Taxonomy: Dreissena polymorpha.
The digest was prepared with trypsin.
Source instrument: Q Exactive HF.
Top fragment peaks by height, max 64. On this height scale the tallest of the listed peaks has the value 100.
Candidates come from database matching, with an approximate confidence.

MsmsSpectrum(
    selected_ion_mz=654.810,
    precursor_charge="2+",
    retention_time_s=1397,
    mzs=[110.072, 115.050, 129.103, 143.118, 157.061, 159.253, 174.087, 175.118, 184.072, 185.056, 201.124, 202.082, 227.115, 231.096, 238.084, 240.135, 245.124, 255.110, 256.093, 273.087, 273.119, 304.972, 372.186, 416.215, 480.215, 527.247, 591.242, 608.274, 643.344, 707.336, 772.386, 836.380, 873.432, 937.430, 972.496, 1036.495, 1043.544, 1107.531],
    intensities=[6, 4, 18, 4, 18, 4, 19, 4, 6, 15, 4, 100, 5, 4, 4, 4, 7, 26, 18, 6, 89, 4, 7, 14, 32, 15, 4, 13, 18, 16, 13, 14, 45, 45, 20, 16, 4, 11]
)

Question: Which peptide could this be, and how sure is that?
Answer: NSAVTEVQGM(ox)EK (confidence 0.99)

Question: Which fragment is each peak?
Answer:
y4: 480.215
y5: 608.274
y6: 707.336
y7: 836.380
y8: 937.430
y9: 1036.495
y10: 1107.531
b2: 202.082
b3: 273.119
b4: 372.186
y1-H2O: 129.103
y4-CH4SO: 416.215
y5-NH3: 591.242
y6-CH4SO: 643.344
y7-CH4SO: 772.386
y8-CH4SO: 873.432
y9-CH4SO: 972.496
b2-H2O: 184.072
b2-NH3: 185.056
b3-H2O: 255.110
b3-NH3: 256.093
a2: 174.087
a3: 245.124
internal-VT: 201.124
internal-TE: 231.096

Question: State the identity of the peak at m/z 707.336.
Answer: Assignment for m/z 707.336: y6, i.e. the last 6 residues (VQGMEK), charge 1+.